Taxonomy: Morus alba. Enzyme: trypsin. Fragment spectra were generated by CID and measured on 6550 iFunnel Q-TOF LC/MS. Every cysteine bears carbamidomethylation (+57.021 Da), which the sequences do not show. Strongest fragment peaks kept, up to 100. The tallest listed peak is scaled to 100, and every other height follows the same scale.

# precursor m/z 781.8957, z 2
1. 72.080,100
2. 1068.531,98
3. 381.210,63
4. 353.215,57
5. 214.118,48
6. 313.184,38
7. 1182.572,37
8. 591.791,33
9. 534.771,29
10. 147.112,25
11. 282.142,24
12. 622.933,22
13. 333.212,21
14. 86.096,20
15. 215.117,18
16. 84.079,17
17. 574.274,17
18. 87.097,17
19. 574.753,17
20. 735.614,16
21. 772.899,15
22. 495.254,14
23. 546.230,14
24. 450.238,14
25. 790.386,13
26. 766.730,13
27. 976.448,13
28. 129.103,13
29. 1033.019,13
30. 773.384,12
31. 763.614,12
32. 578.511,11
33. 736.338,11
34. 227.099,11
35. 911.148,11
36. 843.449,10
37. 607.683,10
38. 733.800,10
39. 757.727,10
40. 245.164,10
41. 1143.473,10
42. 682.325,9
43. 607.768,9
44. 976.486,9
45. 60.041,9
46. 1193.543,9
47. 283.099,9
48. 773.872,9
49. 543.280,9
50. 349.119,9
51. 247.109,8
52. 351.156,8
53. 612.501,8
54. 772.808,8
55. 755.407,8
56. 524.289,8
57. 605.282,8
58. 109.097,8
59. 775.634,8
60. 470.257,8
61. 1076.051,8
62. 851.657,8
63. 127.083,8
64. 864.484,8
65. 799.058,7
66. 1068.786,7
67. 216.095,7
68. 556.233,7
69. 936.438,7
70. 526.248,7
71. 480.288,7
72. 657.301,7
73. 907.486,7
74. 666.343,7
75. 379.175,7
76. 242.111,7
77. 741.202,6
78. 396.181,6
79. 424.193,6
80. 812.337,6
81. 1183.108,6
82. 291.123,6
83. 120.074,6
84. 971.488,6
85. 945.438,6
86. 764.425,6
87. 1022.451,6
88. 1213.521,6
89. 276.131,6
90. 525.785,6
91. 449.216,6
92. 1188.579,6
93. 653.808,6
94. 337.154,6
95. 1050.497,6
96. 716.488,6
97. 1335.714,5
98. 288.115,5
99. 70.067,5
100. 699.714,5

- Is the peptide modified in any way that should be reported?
  Yes. To report: cyclisation to pyroglutamate on the N-terminus.

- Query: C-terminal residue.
  That is lysine (K).

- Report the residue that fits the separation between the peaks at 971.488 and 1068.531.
  The gap is 97.043, which matches proline (P), residue mass 97.053.

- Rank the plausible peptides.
  - [-17.0265]-QAVVNPENTFFSVK (prob. 0.99)

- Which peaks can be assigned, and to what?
  72.080 is imm(V), 1068.531 is y9, 381.210 is b4, 353.215 is a4, 313.184 is internal VVN, 1182.572 is y10, 591.791 is y10 2+, 534.771 is y9 2+, 147.112 is y1, 282.142 is b3, 333.212 is y3, 84.079 is imm(K-NH3), 495.254 is b5, 129.103 is y1-H2O, 773.384 is precursor-NH3 2+, 936.438 is b9, 971.488 is y8

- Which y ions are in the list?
  y1, y3, y8, y9 and y10.